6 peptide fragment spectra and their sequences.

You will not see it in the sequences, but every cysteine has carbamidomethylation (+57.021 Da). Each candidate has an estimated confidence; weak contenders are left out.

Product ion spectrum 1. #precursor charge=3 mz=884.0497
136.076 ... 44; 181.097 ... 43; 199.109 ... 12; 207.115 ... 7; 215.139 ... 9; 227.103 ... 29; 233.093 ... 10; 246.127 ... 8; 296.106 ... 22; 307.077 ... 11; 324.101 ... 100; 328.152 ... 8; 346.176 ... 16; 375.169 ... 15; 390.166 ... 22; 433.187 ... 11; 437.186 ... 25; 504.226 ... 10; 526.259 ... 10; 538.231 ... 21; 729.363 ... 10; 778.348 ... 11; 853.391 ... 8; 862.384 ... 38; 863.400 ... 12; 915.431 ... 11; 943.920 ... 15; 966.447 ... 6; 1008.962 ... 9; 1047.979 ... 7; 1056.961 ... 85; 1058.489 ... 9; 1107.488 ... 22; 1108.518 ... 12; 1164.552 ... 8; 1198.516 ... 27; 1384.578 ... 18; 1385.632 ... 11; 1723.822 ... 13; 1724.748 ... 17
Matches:
#1 YCLTPEYPELGEPAHN(+0.98)HHAHNY (confidence 0.90)
Chemical formula: C118H160N32O37S
Monoisotopic mass: 2649.1343 Da
Error: -2.6 ppm
From protein: Calponin-1 (CNN1, P51911)
Protein's organism: Homo sapiens
Identified fragments: imm. Y at 136.076 | TP-H2O internal at 181.097 | TP internal at 199.109 | LT internal at 215.139 | PE internal at 227.103 | a2 at 296.106 | b2 at 324.101 | TPE internal at 328.152 | CLT internal at 375.169 | PEY internal at 390.166 | y3 at 433.187 | b3 at 437.186 | y4 at 504.226 | b4 at 538.231 | y6 at 778.348 | y15^2+ at 862.384 | y16^2+ at 943.920 | y18^2+ at 1056.961 | y19^2+ at 1107.488 | y10 at 1198.516 | y12 at 1384.578

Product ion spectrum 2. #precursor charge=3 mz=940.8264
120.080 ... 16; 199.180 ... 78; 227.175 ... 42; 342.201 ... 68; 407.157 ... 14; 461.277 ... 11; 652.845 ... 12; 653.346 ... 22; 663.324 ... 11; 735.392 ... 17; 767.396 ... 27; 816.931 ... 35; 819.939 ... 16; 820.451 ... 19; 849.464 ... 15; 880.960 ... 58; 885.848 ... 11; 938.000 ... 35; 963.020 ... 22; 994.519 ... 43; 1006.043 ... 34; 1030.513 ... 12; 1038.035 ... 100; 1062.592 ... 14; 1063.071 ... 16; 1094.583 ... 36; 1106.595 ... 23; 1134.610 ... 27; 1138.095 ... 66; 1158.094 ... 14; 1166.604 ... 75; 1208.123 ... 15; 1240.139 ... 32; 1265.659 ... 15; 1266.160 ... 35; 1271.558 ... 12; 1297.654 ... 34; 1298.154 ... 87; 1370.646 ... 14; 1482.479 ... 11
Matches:
#1 LLDFGSLSNLQVTQPTVGMNFKTPRG (confidence 0.90)
Chemical formula: C125H202N34O38S
Monoisotopic mass: 2819.4640 Da
Error: -2.3 ppm
From protein: Small ribosomal subunit protein eS17 (RPS17, P08708)
Protein's organism: Homo sapiens
Identified fragments: imm. F at 120.080 | a2 at 199.180 | b2 at 227.175 | b3 at 342.201 | DFGS internal at 407.157 | y12^2+ at 652.845 | y14^2+ at 767.396 | y15^2+ at 816.931 | y16^2+ at 880.960 | y18^2+ at 994.519 | y19^2+ at 1038.035 | y20^2+ at 1094.583 | y21^2+ at 1138.095 | y22-NH3^2+ at 1158.094 | y22^2+ at 1166.604 | y23^2+ at 1240.139 | y24^2+ at 1297.654 | y24^2+ 13C at 1298.154

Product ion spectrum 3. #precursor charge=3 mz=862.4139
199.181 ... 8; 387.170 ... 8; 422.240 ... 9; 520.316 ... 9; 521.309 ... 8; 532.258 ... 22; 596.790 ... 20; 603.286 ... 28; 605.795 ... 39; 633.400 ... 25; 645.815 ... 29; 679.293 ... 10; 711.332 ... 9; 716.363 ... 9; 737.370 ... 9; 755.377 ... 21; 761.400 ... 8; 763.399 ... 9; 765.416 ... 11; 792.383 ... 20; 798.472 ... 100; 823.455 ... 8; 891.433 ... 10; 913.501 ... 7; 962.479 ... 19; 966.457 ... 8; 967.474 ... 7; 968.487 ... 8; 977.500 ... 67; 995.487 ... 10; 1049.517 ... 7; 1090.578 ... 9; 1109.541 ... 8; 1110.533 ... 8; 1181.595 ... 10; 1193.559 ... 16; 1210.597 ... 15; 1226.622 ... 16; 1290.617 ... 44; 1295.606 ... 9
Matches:
#1 PASMPGTLPNPTMPGSSAVLM(+15.99)PMER (confidence 0.95)
Chemical formula: C109H181N29O35S4
Monoisotopic mass: 2584.2158 Da
Error: +1.6 ppm
From protein: Cyclic AMP-responsive element-binding protein 5 (CREB5, Q02930)
Protein's organism: Homo sapiens
Identified fragments: b4 at 387.170 | LPNP internal at 422.240 | y4 at 532.258 | y12^2+ at 645.815 | y5 at 679.293 | y13^2+ at 711.332 | b8-H2O at 737.370 | b8 at 755.377 | y6 at 792.383 | y7 at 891.433 | y8 at 962.479 | b10 at 966.457 | y9 at 1049.517 | y11 at 1193.559 | y12-CH4SO at 1226.622 | y12 at 1290.617 | b13 at 1295.606

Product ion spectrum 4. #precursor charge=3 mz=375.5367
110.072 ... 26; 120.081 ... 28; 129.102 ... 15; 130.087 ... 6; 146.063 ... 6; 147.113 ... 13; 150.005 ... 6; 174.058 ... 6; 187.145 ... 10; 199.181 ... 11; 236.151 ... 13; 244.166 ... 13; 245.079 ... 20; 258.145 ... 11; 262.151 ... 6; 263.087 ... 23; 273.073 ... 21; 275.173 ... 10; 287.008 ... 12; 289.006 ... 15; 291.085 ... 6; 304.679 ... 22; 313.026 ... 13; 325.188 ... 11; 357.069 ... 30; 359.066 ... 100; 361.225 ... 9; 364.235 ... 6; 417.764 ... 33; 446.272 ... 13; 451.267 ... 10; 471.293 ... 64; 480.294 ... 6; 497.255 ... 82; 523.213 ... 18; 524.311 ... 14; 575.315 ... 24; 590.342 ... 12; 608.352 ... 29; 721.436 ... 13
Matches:
#1 (+43.01)-SCLIHPVQK (confidence 0.90)
Chemical formula: C48H81N15O14S
Monoisotopic mass: 1123.5808 Da
Error: +6.6 ppm
Identified fragments: imm. H at 110.072 | y1-H2O at 129.102 | y1-NH3 at 130.087 | y1 at 147.113 | y4^2+ at 236.151 | y2-NH3 at 258.145 | y2 at 275.173 | y5^2+ at 304.679 | PVQ internal at 325.188 | y6^2+ at 361.225 | LIH internal at 364.235 | y7^2+ at 417.764 | y4 at 471.293 | y5 at 608.352 | y6 at 721.436

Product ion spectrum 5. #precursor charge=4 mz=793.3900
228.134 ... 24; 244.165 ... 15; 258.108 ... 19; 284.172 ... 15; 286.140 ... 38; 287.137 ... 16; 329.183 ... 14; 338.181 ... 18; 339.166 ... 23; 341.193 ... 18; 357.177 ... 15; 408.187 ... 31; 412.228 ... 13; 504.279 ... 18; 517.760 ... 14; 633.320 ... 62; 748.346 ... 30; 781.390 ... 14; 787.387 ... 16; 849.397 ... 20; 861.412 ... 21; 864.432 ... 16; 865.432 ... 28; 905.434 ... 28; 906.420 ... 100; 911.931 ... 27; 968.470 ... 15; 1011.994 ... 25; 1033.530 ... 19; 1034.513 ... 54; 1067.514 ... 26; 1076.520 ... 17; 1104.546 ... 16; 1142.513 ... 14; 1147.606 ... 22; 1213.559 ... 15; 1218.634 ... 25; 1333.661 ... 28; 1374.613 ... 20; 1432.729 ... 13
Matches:
#1 STEYRRQVQSLTCEVDALKGTN(+0.98)ESLER (confidence 0.99)
Chemical formula: C130H216N40O50S
Monoisotopic mass: 3169.5310 Da
Error: -0.0 ppm
From protein: Vimentin (VIM, P08670)
Protein's organism: Homo sapiens
Identified fragments: QV internal at 228.134 | VDA internal at 286.140 | y2-NH3 at 287.137 | QSL internal at 329.183 | y4 at 504.279 | y9^2+ at 517.760 | y5 at 633.320 | y6 at 748.346 | y14^2+ at 781.390 | y7 at 849.397 | y15^2+ at 861.412 | y8 at 906.420 | y16^2+ at 911.931 | y17^2+ at 968.470 | y18^2+ at 1011.994 | y9 at 1034.513 | y19-NH3^2+ at 1067.514 | y10 at 1147.606 | y11 at 1218.634 | y12 at 1333.661 | y13 at 1432.729

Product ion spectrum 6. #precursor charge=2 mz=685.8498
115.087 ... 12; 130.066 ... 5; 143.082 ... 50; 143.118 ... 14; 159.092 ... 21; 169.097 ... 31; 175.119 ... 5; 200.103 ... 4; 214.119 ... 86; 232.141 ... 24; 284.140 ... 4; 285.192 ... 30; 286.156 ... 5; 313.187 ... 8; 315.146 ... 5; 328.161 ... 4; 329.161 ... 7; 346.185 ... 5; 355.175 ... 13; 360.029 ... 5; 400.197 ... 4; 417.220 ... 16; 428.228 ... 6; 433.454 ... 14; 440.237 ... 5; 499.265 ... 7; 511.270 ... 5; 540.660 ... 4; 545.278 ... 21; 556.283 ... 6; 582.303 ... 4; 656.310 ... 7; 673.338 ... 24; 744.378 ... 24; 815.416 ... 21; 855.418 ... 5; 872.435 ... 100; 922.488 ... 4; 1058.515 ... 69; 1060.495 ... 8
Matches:
#1 AAAVWGAAQQANGR (confidence 0.99)
Chemical formula: C58H91N21O18
Monoisotopic mass: 1369.6851 Da
Error: -0.0 ppm
From protein: Melanopsin (OPN4, Q9UHM6)
Protein's organism: Homo sapiens
Identified fragments: a2 at 115.087 | b2 at 143.082 | imm. W at 159.092 | y1 at 175.119 | AQ internal at 200.103 | b3 at 214.119 | y2 at 232.141 | a4 at 285.192 | VW internal at 286.156 | b4 at 313.187 | WGA internal at 315.146 | AQQ internal at 328.161 | y3-NH3 at 329.161 | y3 at 346.185 | y4-NH3 at 400.197 | y4 at 417.220 | AAVW internal at 428.228 | b5 at 499.265 | y5 at 545.278 | b6 at 556.283 | y6-NH3 at 656.310 | y6 at 673.338 | y7 at 744.378 | y8 at 815.416 | y9-NH3 at 855.418 | y9 at 872.435 | y10 at 1058.515

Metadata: Material from Homo sapiens was analysed. These are HCD spectra.